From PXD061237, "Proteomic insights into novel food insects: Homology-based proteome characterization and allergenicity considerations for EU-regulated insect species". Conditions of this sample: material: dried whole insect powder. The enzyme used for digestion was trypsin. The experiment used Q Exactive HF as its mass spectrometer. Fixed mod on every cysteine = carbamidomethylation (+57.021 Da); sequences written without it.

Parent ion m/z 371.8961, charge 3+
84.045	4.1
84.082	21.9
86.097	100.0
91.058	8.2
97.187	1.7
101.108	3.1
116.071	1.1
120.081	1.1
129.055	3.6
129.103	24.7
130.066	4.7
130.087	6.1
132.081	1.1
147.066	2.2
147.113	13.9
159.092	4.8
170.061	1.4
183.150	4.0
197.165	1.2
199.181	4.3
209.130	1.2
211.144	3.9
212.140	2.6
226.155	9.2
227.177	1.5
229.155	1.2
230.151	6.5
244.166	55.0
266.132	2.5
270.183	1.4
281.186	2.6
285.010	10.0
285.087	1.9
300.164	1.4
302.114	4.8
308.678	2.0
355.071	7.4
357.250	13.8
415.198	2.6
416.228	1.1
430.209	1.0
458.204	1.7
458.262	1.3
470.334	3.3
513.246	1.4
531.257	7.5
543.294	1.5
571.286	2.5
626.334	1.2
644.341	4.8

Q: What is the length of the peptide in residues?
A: Number of residues: 9.

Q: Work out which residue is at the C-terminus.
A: Lysine, written K.

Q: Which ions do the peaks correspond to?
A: 147.113 (y1) | 244.166 (y2) | 357.250 (y3) | 470.334 (y4) | 230.151 (b2) | 416.228 (b3) | 531.257 (b4) | 266.132 (b4²⁺) | 644.341 (b5) | 129.103 (y1-H2O) | 130.087 (y1-NH3) | 226.155 (y2-H2O) | 212.140 (b2-H2O) | 513.246 (b4-H2O) | 626.334 (b5-H2O) | 183.150 (int(LP-CO)) | 199.181 (int(LI-CO)) | 211.144 (int(LP)) | 227.177 (int(LI)) | 302.114 (int(WD)) | 415.198 (int(WDL)) | 430.209 (int(KWD)) | 543.294 (int(KWDL)) | 84.082 (Imm-K-NH3) | 86.097 (Imm-L/I) | 101.108 (Imm-K) | 159.092 (Imm-W)

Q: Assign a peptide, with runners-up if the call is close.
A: TKWDLILPK
Confidence: 99%

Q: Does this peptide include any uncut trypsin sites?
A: 1 missed, following K2.

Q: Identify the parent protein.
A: Apolipophorins (Q9U943, Locusta migratoria), residues 1771 to 1779.